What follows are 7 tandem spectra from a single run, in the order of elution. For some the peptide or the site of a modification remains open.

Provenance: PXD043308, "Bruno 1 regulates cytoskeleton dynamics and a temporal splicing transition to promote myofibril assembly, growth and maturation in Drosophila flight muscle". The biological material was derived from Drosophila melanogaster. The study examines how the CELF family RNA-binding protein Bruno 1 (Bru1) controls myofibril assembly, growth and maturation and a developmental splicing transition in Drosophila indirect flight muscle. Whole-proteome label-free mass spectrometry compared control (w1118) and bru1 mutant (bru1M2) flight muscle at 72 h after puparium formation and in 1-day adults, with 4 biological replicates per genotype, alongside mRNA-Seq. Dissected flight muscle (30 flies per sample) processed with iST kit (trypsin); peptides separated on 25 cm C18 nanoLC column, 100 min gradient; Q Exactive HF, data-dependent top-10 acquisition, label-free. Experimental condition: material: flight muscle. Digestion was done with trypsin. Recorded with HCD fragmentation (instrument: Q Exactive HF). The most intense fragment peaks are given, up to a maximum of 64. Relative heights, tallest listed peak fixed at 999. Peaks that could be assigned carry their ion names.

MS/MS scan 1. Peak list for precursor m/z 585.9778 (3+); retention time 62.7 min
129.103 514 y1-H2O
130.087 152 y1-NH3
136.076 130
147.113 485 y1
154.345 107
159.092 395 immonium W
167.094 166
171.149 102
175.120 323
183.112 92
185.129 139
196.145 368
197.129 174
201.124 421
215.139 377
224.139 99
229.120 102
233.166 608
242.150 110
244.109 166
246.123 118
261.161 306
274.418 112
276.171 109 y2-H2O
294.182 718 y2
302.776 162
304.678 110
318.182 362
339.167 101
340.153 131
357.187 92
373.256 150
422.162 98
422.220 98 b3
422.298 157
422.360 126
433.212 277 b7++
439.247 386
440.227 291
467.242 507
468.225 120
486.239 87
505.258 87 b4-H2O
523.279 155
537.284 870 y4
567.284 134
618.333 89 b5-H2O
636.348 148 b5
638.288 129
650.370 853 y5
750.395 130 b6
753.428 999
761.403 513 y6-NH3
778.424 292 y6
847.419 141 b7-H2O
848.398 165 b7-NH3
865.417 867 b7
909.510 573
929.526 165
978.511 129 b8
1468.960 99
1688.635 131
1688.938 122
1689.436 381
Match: LNH[Carbamidomethyl]TLNDLQIGWFK
Conf.: moderate, 65%
Next best: [Carbamidomethyl]-LNHTLNDLQIGWFK (very low, 10%)

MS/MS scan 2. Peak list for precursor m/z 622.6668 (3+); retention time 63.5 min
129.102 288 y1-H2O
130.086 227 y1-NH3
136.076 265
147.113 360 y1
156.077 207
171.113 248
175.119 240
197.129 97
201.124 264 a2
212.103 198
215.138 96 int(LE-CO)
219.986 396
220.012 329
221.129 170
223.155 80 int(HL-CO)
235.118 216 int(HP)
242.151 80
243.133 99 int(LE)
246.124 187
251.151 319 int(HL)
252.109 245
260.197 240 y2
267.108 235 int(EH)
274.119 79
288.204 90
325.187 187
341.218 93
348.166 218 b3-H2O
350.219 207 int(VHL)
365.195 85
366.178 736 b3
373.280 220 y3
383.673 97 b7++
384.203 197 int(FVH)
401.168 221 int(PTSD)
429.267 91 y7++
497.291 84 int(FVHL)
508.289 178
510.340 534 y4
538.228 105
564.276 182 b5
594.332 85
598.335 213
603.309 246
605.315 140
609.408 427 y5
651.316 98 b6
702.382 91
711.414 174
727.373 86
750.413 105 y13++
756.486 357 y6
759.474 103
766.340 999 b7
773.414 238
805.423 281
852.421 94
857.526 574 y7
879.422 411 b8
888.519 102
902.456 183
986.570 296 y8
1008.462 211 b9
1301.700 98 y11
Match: VEHPTSDLETFVHLLK as its M+1 isotope
Conf.: very high, 99%
Formula: C85H133N21O26
Intensity explained: 61%

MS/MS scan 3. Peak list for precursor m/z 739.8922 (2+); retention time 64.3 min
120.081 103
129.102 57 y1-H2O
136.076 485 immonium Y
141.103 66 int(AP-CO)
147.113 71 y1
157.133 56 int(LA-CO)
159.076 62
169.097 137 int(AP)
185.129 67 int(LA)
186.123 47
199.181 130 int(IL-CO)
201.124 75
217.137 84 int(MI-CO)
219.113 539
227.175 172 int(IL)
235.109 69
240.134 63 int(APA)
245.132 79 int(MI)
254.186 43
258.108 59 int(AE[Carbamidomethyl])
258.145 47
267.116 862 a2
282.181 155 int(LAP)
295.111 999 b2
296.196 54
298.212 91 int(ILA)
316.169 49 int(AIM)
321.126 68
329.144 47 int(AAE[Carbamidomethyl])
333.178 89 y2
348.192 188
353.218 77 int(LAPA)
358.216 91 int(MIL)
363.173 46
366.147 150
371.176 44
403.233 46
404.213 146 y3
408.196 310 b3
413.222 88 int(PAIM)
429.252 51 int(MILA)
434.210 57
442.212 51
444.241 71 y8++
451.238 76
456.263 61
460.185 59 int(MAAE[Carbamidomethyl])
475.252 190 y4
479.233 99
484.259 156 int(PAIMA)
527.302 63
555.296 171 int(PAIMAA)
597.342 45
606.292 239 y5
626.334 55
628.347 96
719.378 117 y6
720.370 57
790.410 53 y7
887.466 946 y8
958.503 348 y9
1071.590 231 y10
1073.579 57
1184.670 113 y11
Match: YMILAPAIMAAE[Carbamidomethyl]K
Conf.: high, 85%
Formula: C67H111N15O18S2
Intensity explained: 76%

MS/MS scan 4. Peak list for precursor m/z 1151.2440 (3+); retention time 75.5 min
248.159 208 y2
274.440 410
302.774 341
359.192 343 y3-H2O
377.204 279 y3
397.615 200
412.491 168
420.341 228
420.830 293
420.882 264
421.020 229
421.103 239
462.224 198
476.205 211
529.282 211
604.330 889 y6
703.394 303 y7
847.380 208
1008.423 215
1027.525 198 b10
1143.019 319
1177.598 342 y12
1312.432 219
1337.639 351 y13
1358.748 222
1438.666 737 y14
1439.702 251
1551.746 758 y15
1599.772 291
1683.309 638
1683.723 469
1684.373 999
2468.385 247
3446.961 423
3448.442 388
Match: NGIATLTINEVFPEDEGVITC[Carbamidomethyl]TATNSVGAVETK as its M+1 isotope
Conf.: high, 90%
Formula: C147H240N38O55S
Intensity explained: 36%

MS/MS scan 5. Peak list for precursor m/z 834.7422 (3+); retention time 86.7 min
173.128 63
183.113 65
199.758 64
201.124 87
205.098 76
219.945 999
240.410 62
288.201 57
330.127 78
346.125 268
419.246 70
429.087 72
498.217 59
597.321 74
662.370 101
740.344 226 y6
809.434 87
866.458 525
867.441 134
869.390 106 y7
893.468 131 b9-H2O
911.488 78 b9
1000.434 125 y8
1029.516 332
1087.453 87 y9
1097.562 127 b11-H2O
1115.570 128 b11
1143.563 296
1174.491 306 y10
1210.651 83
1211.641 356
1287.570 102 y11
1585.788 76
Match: QPSLADLSVFGVLSSMEGC[Carbamidomethyl]QTFK as its M+1 isotope
Conf.: high, 90%
Formula: C109H173N27O36S2
Intensity explained: 26%

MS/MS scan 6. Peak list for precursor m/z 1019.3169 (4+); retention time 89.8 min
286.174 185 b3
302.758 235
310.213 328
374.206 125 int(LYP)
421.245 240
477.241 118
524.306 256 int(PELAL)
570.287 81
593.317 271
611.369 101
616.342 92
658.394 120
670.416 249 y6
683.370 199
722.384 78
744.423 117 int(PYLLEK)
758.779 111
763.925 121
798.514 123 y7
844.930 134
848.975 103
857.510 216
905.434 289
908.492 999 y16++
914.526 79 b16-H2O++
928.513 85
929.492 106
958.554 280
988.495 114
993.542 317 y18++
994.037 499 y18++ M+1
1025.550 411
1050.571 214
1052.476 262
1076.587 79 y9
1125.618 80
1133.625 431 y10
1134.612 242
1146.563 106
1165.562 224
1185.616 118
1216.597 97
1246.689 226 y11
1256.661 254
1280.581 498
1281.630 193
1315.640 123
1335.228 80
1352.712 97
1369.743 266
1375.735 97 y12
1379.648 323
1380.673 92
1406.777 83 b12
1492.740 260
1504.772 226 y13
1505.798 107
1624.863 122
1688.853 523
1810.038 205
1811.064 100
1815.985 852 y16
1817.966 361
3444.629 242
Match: ATLYPYLLEKITPTLQELGIPTIEELGYDKPELALK as its M+1 isotope
Conf.: high, 90%
Formula: C191H306N40O57
Intensity explained: 35%

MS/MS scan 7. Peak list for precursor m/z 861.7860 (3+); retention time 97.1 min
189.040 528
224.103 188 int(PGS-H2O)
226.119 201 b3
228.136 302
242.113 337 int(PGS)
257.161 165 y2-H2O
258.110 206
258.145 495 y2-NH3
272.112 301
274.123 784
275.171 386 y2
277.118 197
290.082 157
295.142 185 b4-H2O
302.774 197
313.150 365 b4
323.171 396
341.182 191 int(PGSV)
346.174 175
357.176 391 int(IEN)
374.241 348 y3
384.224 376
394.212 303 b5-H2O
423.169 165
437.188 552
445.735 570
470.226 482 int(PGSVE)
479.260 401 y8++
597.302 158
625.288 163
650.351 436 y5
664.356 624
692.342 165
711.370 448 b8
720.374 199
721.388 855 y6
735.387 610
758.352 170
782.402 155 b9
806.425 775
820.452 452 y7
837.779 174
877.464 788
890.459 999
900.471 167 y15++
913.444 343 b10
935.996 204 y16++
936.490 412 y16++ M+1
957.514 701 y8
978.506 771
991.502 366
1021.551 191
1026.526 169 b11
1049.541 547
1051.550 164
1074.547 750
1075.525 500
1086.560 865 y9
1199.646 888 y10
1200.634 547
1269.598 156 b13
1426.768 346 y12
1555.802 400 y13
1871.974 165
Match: APGSVEGIAMIENIIEHVAFEVQK as its M+2 isotope
Conf.: very high, 99%
Formula: C115H185N29O36S
Intensity explained: 45%